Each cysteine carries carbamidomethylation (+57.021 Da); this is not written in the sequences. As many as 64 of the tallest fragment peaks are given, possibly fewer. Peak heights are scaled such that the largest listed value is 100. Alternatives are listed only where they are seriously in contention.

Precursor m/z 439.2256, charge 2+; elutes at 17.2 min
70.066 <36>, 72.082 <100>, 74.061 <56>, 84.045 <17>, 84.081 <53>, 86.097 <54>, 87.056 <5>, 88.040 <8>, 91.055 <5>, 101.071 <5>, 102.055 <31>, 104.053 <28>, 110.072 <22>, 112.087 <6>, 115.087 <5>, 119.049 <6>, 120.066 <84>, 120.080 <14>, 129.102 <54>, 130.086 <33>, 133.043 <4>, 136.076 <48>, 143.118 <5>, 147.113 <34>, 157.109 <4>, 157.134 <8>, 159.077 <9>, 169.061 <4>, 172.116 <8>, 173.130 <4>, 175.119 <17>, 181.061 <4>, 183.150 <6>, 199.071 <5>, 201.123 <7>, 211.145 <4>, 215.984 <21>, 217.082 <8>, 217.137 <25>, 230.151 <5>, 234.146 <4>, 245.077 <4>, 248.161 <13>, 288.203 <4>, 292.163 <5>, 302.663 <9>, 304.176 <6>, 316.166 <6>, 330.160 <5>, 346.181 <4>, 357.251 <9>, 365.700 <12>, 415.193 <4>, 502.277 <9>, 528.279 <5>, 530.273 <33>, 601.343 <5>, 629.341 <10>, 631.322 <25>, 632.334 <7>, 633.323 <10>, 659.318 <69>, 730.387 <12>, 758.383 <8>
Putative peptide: MIREEVT (moderate)
Observed mass: 876.437 Da
Ions assigned: 120.066 (y1) | 633.323 (y5) | 530.273 (b4) | 659.318 (b5) | 330.160 (b5(2+)) | 758.383 (b6) | 102.055 (y1-H2O) | 201.123 (y2-H2O) | 217.137 (a2) | 502.277 (a4) | 631.322 (a5) | 730.387 (a6) | 415.193 (internal-REE) | 528.279 (internal-IREE) | 72.082 (imm(V)) | 74.061 (imm(T)) | 84.045 (imm(E-H2O)) | 86.097 (imm(L/I)) | 104.053 (imm(M)) | 112.087 (imm(R-NH3))

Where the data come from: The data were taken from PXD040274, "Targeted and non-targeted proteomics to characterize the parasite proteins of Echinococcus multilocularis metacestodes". organism=Echinococcus multilocularis. Sample details: material: metacestode vesicle tissue; method: nanoLC C18, Q Exactive, data-dependent label-free. Cleavage enzyme: trypsin. Fragmentation | HCD.